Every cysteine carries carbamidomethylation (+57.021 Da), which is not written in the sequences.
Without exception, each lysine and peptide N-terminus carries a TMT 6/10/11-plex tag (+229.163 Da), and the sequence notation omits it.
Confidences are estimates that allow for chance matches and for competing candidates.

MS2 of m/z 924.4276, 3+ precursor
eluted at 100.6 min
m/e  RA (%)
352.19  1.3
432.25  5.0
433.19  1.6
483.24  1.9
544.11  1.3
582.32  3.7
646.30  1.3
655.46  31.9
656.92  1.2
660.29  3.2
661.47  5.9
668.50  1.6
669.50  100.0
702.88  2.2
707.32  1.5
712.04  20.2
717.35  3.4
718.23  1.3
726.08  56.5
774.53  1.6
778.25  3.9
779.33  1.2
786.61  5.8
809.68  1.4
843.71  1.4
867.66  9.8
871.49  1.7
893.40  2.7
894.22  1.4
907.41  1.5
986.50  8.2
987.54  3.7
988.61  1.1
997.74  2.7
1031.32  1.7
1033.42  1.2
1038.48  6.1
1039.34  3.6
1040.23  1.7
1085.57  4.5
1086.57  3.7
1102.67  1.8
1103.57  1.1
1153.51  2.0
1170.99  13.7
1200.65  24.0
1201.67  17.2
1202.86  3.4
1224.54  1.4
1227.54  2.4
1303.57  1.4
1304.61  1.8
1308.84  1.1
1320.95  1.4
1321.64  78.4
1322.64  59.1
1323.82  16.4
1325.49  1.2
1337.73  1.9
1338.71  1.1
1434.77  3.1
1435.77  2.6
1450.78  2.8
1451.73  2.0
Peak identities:
* 432.25 = y4
* 433.19 = y4 iso1
* 582.32 = b4
* 661.47 = y12++
* 669.50 = b10++
* 726.08 = b11++
* 778.25 = y7
* 779.33 = y7 iso1
* 786.61 = y14++
* 867.66 = b14++
* 893.40 = y16++
* 986.50 = b7
* 987.54 = b7 iso1
* 997.74 = b16++
* 1038.48 = y9
* 1039.34 = y9 iso1
* 1085.57 = b8
* 1170.99 = b19++
* 1200.65 = b9
* 1201.67 = b9 iso1
* 1224.54 = y11
* 1227.54 = b20++
* 1321.64 = y12
* 1322.64 = y12 iso1
* 1434.77 = y13
* 1435.77 = y13 iso1
* 1450.78 = b11
* 1451.73 = b11 iso1
Leading candidate: GPVVECDVDHIPADMEACDIGSR
P(correct): 0.99
Elemental formula: C111[13C]4H184N31[15N]O41S3
Mass error: +1.7 ppm
Matched intensity: 78%
Cleavages seen: 11 of 22
From protein: Phosphoglycerate kinase (PGK, A0SNX2)
Location: 280-302
Taxon: Paratrimastix pyriformis
Precursor neutral mass: 2770.261 Da
Specificity: one end was not made by the enzyme

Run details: Derived from Paratrimastix pyriformis. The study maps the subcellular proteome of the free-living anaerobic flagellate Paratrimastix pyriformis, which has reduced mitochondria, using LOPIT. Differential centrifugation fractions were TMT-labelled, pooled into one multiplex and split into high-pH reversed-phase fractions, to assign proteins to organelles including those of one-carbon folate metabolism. Sample conditions: material: cells; tmt channels: differential centrifugation subcellular fractions (LOPIT). Protein cleavage by trypsin. Acquired on Orbitrap Fusion with CID. Fragments were measured at unit resolution, so match them within 0.5 m/z.